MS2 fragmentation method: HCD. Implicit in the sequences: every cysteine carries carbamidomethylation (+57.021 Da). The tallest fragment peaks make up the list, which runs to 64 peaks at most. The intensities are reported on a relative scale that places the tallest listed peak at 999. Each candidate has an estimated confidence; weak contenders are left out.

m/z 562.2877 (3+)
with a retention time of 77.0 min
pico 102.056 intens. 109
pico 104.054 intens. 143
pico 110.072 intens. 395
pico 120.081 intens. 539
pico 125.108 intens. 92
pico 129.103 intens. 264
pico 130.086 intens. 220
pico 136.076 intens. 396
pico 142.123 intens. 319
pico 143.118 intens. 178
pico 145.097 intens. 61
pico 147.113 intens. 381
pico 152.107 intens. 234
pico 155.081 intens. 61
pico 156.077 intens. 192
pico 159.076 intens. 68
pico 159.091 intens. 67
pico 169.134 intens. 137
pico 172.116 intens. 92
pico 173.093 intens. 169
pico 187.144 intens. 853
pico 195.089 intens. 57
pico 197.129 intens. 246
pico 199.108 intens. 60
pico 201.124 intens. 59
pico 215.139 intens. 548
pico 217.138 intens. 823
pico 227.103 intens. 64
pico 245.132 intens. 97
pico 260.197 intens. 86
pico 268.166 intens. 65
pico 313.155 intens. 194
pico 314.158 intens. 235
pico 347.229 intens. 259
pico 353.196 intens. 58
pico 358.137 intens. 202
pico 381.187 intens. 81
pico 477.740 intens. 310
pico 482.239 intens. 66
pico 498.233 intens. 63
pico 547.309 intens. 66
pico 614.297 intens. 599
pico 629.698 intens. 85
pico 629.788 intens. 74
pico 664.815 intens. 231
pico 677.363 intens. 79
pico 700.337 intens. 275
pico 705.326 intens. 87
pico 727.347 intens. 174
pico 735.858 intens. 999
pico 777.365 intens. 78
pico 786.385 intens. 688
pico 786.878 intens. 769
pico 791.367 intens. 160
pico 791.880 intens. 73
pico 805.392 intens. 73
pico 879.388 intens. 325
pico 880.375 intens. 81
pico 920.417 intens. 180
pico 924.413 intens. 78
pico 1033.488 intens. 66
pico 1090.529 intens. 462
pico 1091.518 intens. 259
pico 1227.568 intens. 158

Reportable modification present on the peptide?
Nope.

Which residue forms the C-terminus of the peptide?
Residue: lysine (K).

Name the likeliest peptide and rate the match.
LTAATHGLDEEAESLK (confidence 99%)

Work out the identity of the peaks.
102.056,imm(E)
110.072,imm(H)
129.103,y1-H2O+
130.086,y1-NH3+
145.097,internal TA-CO
147.113,y1+
155.081,internal TA-H2O
173.093,internal TA
187.144,a2+
195.089,internal HG
197.129,b2-H2O+
201.124,internal SL
215.139,b2+
260.197,y2+
268.166,b3-H2O+
347.229,y3+
381.187,internal AATH
547.309,y5+
614.297,y11++
664.815,y12++
700.337,y13++
727.347,y14-NH3++
735.858,y14++
777.365,y15-H2O++
786.385,y15++
805.392,y7+
920.417,y8+
1090.529,y10+
1227.568,y11+

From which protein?
Coatomer subunit alpha (COPA, P53621), residues 760 to 775.

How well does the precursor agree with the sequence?
The m/z calculates to 562.2845, so the error is +5.8 ppm.

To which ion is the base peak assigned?
That peak, m/z 735.858, is y14++: the last 14 residues (AATHGLDEEAESLK), charge 2+.

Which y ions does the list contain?
y1, y2, y3, y5, y7, y8, y10, y11, y12, y13, y14 and y15.